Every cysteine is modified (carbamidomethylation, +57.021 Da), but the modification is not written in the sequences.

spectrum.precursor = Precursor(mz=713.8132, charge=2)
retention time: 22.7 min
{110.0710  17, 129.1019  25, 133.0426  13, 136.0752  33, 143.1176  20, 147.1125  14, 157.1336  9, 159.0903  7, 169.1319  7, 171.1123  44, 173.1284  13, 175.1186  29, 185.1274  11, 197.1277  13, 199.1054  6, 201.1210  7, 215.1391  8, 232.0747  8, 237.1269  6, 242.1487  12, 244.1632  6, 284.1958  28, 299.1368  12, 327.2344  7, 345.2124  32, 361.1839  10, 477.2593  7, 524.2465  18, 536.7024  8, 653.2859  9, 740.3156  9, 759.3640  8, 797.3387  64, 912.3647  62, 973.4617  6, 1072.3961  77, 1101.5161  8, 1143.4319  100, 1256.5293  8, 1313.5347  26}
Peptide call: IGIACDGSEYGER - almost certain
PTMs: only the fixed ones | Elemental formula: C58H91N17O23S | Theoretical neutral mass: 1425.6194 Da | Mass error: -5.3 ppm | Explained intensity: 73% | Cleavages seen: 11 of 12 | Order taken from the database: G11-E12
Labelled peaks:
{110.0710  17 "none", 129.1019  25 "none", 133.0426  13 "imm. C(cam)", 136.0752  33 "imm. Y", 143.1176  20 "a2", 147.1125  14 "none", 157.1336  9 "int(IA-28)", 159.0903  7 "none", 169.1319  7 "none", 171.1123  44 "b2", 173.1284  13 "none", 175.1186  29 "y1", 185.1274  11 "int(IA)", 197.1277  13 "none", 199.1054  6 "none", 201.1210  7 "none", 215.1391  8 "none", 232.0747  8 "int(AC)", 237.1269  6 "none", 242.1487  12 "int(GIA)", 244.1632  6 "none", 284.1958  28 "b3", 299.1368  12 "none", 327.2344  7 "none", 345.2124  32 "none", 361.1839  10 "y3", 477.2593  7 "none", 524.2465  18 "y4", 536.7024  8 "y9^2", 653.2859  9 "y5", 740.3156  9 "y6", 759.3640  8 "none", 797.3387  64 "y7", 912.3647  62 "y8", 973.4617  6 "none", 1072.3961  77 "y9", 1101.5161  8 "none", 1143.4319  100 "y10", 1256.5293  8 "none", 1313.5347  26 "y12"}

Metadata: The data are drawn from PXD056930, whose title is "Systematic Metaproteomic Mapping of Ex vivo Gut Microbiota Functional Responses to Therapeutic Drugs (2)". Conditions of this sample: organism: human gut metagenome; material: feces (ex vivo cultured gut microbiota). The digest was prepared with trypsin. The measurements used Orbitrap Exploris 480 as the mass spectrometer and HCD for fragmentation.